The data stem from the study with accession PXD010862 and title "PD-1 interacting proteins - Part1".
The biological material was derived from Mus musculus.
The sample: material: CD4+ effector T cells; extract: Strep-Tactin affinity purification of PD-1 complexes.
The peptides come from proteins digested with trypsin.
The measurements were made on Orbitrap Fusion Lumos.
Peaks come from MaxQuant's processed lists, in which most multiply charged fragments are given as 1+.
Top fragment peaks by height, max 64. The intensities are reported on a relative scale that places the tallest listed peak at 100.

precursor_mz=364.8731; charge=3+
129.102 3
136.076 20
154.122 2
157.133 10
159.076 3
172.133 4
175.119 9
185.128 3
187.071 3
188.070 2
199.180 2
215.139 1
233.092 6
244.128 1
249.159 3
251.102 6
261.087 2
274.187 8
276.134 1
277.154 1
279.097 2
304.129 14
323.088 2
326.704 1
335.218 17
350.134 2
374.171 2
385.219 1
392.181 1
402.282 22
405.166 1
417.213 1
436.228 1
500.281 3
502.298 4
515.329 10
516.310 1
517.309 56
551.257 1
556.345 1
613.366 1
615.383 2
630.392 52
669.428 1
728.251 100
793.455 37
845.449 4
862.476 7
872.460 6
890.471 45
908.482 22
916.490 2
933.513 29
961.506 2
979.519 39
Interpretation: LAS(+27.99)YLDKVR
Chance of being right: 0.90
Elemental formula: C49H81N13O15
Calculated monoisotopic mass: 1091.5975 Da
Matched intensity: 61%
Neutral mass: 1091.597 Da
Order not fixed by the main ion series: none
Annotated peaks:
| m/z | ion |
|---|---|
| 136.076 | immonium Y |
| 157.133 | a2 |
| 159.076 | int. AS(+27.99)-CO |
| 175.119 | y1 |
| 185.128 | b2 |
| 187.071 | int. AS(+27.99) |
| 244.128 | int. DK |
| 249.159 | int. YL-CO |
| 251.102 | int. S(+27.99)Y-CO |
| 261.087 | int. S(+27.99)Y-H2O |
| 274.187 | y2 |
| 277.154 | int. YL |
| 279.097 | int. S(+27.99)Y |
| 350.134 | int. AS(+27.99)Y |
| 374.171 | int. S(+27.99)YL-H2O |
| 392.181 | int. S(+27.99)YL |
| 402.282 | y3 |
| 500.281 | y4-NH3 |
| 517.309 | y4 |
| 613.366 | y5-NH3 |
| 630.392 | y5 |
| 793.455 | y6 |
| 890.471 | y7-H2O |
| 908.482 | y7 |
| 961.506 | y8-H2O |
| 979.519 | y8 |